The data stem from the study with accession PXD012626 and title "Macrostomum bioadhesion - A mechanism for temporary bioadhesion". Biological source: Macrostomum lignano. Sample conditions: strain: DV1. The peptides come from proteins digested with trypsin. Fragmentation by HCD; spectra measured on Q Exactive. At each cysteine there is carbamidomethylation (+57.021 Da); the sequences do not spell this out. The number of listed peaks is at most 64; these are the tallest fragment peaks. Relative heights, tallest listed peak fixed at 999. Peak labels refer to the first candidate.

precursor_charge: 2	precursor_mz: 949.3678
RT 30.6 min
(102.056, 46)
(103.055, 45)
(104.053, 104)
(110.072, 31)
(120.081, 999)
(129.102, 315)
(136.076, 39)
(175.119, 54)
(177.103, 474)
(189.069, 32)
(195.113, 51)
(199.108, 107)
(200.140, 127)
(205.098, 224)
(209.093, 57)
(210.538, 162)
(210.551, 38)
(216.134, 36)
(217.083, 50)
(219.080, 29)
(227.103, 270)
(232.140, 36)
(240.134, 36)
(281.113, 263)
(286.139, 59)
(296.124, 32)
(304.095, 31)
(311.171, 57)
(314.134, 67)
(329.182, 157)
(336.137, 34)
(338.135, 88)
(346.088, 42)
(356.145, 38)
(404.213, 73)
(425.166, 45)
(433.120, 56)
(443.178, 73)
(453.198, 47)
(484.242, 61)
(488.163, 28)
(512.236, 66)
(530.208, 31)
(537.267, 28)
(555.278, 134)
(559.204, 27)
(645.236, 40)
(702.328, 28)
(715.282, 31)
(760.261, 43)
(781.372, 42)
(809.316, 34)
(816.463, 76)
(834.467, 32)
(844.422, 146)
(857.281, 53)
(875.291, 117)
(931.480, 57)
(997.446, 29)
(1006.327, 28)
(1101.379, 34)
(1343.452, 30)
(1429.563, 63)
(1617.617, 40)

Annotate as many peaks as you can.
102.056 imm E, 104.053 imm M, 120.081 imm F, 200.140 b2, 281.113 y2, 296.124 int. PES-H2O, 304.095 int. DMG, 311.171 b3-H2O, 314.134 int. PES, 329.182 b3, 336.137 int. MGF, 338.135 y3, 346.088 int. DDD, 356.145 int. EPE, 433.120 int. SDDD, 443.178 int. EPES, 453.198 int. EPEP, 484.242 int. KEPE, 530.208 int. PESES, 537.267 b5-H2O, 555.278 b5, 645.236 int. PESESD, 715.282 b13++, 781.372 b7, 809.316 b15++, 997.446 b9, 1343.452 y12, 1429.563 b13, 1617.617 b15

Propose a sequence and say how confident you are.
AKEPEPESESDDDMGFD
Chance of being right: 99%

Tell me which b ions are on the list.
b2, b3, b5, b7, b9, b13 and b15.

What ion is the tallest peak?
m/z 120.081 represents imm F, namely the immonium ion of phenylalanine.

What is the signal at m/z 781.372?
The ion b7 gives the peak at m/z 781.372; it corresponds to the first 7 residues (AKEPEPE), charge 1+.

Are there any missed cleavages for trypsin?
1 skipped, after K2.